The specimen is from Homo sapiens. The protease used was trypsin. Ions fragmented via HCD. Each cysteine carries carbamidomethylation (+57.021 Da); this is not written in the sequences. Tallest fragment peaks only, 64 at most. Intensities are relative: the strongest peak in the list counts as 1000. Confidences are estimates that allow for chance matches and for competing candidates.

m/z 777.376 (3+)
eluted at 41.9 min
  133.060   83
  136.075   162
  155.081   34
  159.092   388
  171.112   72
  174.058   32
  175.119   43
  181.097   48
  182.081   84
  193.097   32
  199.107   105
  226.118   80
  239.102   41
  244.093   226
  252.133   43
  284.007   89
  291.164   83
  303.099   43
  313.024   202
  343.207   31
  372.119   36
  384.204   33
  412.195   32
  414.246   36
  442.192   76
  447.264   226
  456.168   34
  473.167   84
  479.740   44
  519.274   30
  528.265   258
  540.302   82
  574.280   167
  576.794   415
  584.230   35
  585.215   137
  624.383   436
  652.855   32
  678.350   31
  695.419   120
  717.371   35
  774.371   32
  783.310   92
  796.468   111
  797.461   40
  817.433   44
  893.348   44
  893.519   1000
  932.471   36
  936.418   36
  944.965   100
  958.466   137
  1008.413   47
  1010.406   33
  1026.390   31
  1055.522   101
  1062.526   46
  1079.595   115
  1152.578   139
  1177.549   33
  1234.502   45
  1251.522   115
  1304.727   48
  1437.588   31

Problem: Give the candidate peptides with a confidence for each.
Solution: {"DQPTPGDGEQ[+0.9840]PGAWPTAPLAAPR": "high, 99%"}

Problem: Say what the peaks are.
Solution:
internal-PG: 155.08
immonium W: 159.09
internal-PT-CO: 171.11
y1: 175.12
internal-PT-H2O: 181.10
internal-PT: 199.11
internal-QP: 226.12
b2: 244.09
y3: 343.21
internal-PGAW: 412.20
y4: 414.25
b4: 442.19
y9²⁺: 447.26
y10²⁺: 540.30
internal-PGDGEQ[+0.9840]: 585.22
y6: 624.38
y13²⁺: 652.86
y7: 695.42
y14²⁺: 717.37
y8: 796.47
y9: 893.52
y19²⁺: 944.97
b10: 1026.39
y10: 1079.60
b13-NH3: 1234.50
b13: 1251.52
y13: 1304.73
b14: 1437.59

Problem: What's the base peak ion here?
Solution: Ion: y9. m/z: 893.519. Corresponds to the last 9 residues (PTAPLAAPR), charge 1+.

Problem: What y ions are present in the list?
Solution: y1, y3, y4, y6, y7, y8, y9, y10, y13, y14 and y19.

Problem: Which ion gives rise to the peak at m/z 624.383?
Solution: Peak m/z 624.383 -> y6: the last 6 residues (PLAAPR), charge 1+.